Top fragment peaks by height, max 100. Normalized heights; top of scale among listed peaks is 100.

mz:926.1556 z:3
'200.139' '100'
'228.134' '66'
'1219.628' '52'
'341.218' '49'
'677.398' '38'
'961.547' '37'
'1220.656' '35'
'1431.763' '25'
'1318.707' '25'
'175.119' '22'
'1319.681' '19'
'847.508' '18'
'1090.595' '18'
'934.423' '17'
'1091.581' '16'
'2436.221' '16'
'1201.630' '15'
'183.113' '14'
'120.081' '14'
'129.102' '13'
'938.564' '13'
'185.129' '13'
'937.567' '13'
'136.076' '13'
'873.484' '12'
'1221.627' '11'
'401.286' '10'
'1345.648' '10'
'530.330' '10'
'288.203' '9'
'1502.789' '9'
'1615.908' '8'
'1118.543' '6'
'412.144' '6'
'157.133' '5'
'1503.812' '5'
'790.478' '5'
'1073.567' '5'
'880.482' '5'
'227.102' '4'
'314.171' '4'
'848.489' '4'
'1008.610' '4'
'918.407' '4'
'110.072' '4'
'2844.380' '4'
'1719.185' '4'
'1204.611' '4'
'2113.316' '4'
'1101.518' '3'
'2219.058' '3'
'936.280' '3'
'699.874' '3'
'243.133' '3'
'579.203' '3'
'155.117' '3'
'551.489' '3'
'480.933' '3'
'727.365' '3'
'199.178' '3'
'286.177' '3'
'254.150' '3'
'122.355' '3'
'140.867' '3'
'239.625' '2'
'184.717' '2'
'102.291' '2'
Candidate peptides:
1) NLIYDNADNKLALVEENGIFELLR - 0.99
Elemental formula: C124H198N32O40
Calculated monoisotopic mass: 2775.4443 Da
Error: +0.2 ppm
Protein: Plakophilin-3 (PKP3, Q9Y446)
Location: 387-410
Species: Homo sapiens
Labelled peaks: imm F 120.081 | imm Y 136.076 | LA-CO internal 157.133 | y1 175.119 | LA internal 185.129 | a2 200.139 | b2 228.134 | EL internal 243.133 | y2 288.203 | b3 341.218 | y3 401.286 | y4 530.330 | y5 677.398 | y6 790.478 | y7 847.508 | y8 961.547 | y9-NH3 1073.567 | y9 1090.595 | y10-H2O 1201.630 | y10 1219.628 | y11 1318.707 | y14 1615.908 | y21 2436.221

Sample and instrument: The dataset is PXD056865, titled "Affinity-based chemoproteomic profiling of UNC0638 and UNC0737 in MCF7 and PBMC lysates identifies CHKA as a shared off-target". Sample from Homo sapiens. Proteins were subjected to digestion with trypsin. Data were collected on Q Exactive. Note that fragments of known charge are reported as if singly charged.